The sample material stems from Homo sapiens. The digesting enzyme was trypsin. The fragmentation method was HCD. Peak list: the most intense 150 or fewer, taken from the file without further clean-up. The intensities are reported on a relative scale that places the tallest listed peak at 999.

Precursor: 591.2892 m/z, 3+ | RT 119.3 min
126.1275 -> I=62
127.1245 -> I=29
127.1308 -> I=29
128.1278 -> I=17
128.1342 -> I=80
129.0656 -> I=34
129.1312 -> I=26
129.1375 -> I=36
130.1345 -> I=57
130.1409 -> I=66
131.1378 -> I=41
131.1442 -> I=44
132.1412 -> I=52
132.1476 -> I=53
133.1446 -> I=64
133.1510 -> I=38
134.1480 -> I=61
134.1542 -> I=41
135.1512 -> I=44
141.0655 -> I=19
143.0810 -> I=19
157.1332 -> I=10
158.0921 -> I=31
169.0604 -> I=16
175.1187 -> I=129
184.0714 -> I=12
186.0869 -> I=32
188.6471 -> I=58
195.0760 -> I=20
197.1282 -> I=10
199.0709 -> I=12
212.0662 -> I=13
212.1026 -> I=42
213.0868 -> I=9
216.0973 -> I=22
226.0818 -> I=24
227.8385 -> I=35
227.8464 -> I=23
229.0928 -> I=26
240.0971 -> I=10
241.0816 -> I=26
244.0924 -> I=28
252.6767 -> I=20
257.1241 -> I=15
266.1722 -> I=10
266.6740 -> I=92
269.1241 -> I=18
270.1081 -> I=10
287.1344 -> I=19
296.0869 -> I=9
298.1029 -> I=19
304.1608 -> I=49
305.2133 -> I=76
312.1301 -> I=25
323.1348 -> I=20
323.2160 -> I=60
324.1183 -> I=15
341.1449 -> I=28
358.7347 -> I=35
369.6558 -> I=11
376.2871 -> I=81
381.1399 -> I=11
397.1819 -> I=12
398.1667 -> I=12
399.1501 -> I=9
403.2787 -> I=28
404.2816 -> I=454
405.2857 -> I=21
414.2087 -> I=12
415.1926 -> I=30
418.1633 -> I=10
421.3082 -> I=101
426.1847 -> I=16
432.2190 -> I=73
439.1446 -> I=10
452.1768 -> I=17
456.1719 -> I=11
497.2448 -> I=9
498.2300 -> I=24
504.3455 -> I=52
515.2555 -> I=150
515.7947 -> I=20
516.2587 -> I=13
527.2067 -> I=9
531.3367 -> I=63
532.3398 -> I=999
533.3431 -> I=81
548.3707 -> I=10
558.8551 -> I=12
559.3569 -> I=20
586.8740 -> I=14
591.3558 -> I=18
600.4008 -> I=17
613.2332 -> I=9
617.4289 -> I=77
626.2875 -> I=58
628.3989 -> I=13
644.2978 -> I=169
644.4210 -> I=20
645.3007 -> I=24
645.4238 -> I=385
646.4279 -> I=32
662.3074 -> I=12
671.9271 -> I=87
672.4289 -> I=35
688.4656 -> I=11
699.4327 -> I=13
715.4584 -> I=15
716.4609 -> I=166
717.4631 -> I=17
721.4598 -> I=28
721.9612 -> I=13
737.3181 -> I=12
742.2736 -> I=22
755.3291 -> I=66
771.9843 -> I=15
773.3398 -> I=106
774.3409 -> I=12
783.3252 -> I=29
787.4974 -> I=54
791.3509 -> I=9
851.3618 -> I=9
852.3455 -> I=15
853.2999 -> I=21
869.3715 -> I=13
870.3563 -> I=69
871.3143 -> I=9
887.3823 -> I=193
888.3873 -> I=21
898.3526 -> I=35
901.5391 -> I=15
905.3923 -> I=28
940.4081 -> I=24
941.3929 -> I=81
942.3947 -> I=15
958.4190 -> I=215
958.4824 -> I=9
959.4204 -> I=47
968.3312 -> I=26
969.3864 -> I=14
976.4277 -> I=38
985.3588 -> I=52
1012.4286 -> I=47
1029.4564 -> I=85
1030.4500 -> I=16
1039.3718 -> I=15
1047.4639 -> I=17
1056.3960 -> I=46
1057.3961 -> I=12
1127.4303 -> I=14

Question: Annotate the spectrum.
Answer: 175.1187 [y1+ +R]; 304.1608 [y2+ +E]; 432.2190 [y3+ +Q]; 613.2332 [y4+ +T[Phospho]]; 742.2736 [y5+ +E]; 871.3143 [y6+ +E]; 985.3588 [y7+ +N]; 1056.3960 [y8+ +A]; 1127.4303 [y9+ +A]; 404.2816 [b1+ +[TMTpro]-V]; 532.3398 [b2+ +Q]; 645.4238 [b3+ +I]; 716.4609 [b4+ +A]; 787.4974 [b5+ +A]; 901.5391 [b6+ +N]; 158.0921 [y1-NH3+]; 287.1344 [y2-NH3+]; 414.2087 [y3-H2O+]; 415.1926 [y3-NH3+]; 515.2555 [y4-H3PO4+]; 644.2978 [y5-H3PO4+]; 773.3398 [y6-H3PO4+]; 853.2999 [y6-H2O+]; 887.3823 [y7-H3PO4+]; 968.3312 [y7-NH3+]; 958.4190 [y8-H3PO4+]; 1039.3718 [y8-NH3+]; 1029.4564 [y9-H3PO4+]; 628.3989 [b3-NH3+]; 699.4327 [b4-NH3+]; 376.2871 [a1+]; 504.3455 [a2+]; 617.4289 [a3+]; 688.4656 [a4+]; 143.0810 [int(AA)]; 186.0869 [int(AN)]; 216.0973 [int(NE-CO)]; 226.0818 [int(NE-H2O)]; 244.0924 [int(NE)]; 257.1241 [int(AAN)]; 305.2133 [cleaved tag]; 126.1275 [tag reporter]; 127.1245 [tag reporter]; 127.1308 [tag reporter]; 128.1278 [tag reporter]; 128.1342 [tag reporter]; 129.1312 [tag reporter]; 129.1375 [tag reporter]; 130.1345 [tag reporter]; 130.1409 [tag reporter]; 131.1378 [tag reporter]; 131.1442 [tag reporter]; 132.1412 [tag reporter]; 132.1476 [tag reporter]; 133.1446 [tag reporter]; 133.1510 [tag reporter]; 134.1480 [tag reporter]; 134.1542 [tag reporter]; 135.1512 [tag reporter]; 405.2857 [b1+ isotope]; 516.2587 [y4-H3PO4+ isotope]; 533.3431 [b2+ isotope]; 645.3007 [y5-H3PO4+ isotope]; 646.4279 [b3+ isotope]; 717.4631 [b4+ isotope]; 774.3409 [y6-H3PO4+ isotope]; 888.3873 [y7-H3PO4+ isotope]; 959.4204 [y8-H3PO4+ isotope]; 1057.3961 [y8+ isotope]

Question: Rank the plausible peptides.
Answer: [TMTpro]-VQIAANEET[Phospho]QER, 99%

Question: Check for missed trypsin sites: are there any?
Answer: Missed sites: 0.